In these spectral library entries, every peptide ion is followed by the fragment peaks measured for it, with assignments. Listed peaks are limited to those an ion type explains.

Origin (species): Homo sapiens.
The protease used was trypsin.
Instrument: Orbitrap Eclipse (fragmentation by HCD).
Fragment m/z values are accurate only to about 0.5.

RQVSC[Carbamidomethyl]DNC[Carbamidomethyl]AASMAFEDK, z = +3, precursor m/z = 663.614
384.2:568 "b3"
391.2:182 "y3"
471.2:223 "b4"
510.5:358 "b8²⁺"
538.3:233 "y4"
609.3:716 "y5"
610.3:187 "y5 isotope"
691.2:265 "b12²⁺"
740.3:432 "y6"
827.4:980 "y7"
864.2:199 "b15²⁺"
898.4:1000 "y8"
899.2:677 "y8 isotope"
969.4:331 "y9"
970.3:246 "y9 isotope"
1358.6:209 "y12"
Confidence: 99%

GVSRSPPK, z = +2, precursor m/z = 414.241
70.0:588 "Imm-P"
72.1:67 "Imm-V"
129.1:772 "a2"
147.2:141 "y1"
157.0:96 "b2"
226.0:370 "b3-H2O or y2-H2O"
244.0:95 "b3 or y2"
292.7:176 "y5²⁺ or b6²⁺"
341.2:56 "y3"
372.2:64 "a4"
400.2:133 "b4"
487.2:188 "b5"
584.3:1000 "y5"
585.3:459 "y5 isotope"
671.4:140 "y6"
672.4:58 "y6 isotope"
Confidence: 98%